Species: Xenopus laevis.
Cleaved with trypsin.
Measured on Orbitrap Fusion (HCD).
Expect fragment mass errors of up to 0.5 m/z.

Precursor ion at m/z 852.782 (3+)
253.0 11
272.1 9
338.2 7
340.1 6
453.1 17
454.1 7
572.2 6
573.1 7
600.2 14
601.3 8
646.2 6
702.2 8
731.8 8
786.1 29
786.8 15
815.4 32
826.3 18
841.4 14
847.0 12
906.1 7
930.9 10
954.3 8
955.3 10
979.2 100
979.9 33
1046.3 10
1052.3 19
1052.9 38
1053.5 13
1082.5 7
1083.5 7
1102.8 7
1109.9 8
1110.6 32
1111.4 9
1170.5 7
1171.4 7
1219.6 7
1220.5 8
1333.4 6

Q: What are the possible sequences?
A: LSHDFPGEAAQIAHQKPRPTVEK
Match confidence: 0.99
Next best: n/a

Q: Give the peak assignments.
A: 338.2 b3, 453.1 b4, 454.1 b4 13C, 572.2 a5, 573.1 y5, 600.2 b5, 702.2 y19+++ or y12++, 786.1 y21+++, 815.4 y22+++, 826.3 y7, 847.0 parent-H2O+++, 930.9 y17++, 954.3 b9, 979.2 y18++, 1052.9 y19++, 1110.6 y20++, 1219.6 y10

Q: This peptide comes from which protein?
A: Death-associated protein-like 1.L (dapl1.L, A3KMT2), residues 75 to 97 (not unique: other genes encoding it, 1).